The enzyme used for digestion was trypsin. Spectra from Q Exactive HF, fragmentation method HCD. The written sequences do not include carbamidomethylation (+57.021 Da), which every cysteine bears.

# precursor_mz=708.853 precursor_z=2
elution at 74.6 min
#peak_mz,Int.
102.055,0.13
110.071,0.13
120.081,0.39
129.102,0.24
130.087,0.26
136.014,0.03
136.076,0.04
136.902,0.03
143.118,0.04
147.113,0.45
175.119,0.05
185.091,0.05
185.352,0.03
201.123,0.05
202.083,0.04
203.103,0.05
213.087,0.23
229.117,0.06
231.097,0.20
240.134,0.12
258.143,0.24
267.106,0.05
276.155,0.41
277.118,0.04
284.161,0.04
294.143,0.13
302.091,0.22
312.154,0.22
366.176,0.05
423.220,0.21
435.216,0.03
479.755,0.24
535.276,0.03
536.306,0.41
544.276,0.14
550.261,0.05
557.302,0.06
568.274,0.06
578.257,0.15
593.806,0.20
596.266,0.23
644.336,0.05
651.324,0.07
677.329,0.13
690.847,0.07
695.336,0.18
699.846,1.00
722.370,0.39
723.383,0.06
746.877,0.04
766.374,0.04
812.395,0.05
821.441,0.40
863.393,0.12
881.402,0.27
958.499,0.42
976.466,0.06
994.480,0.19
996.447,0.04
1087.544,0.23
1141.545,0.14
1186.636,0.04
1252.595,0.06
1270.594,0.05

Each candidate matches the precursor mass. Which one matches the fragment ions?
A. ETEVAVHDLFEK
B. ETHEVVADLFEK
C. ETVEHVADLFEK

Best fit: C

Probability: 0.99
Fragment annotation: 102.055 -> a1, 110.071 -> immonium H, 120.081 -> immonium F, 129.102 -> y1-H2O, 130.087 -> y1-NH3, 147.113 -> y1, 201.123 -> internal TV, 203.103 -> a2, 213.087 -> b2-H2O, 229.117 -> internal VE, 231.097 -> b2, 258.143 -> y2-H2O, 267.106 -> internal EH, 276.155 -> y2, 277.118 -> internal FE, 312.154 -> b3-H2O, 366.176 -> internal VEH, 423.220 -> y3, 479.755 -> y8(2+), 535.276 -> y9-H2O(2+), 536.306 -> y4, 544.276 -> y9(2+), 568.274 -> a5, 578.257 -> b5-H2O, 593.806 -> y10(2+), 596.266 -> b5, 644.336 -> y11(2+), 651.324 -> y5, 677.329 -> b6-H2O, 695.336 -> b6, 699.846 -> p-H2O(2+), 722.370 -> y6, 766.374 -> b7, 821.441 -> y7, 863.393 -> b8-H2O, 881.402 -> b8, 958.499 -> y8, 976.466 -> b9-H2O, 994.480 -> b9, 1087.544 -> y9, 1141.545 -> b10, 1252.595 -> b11-H2O, 1270.594 -> b11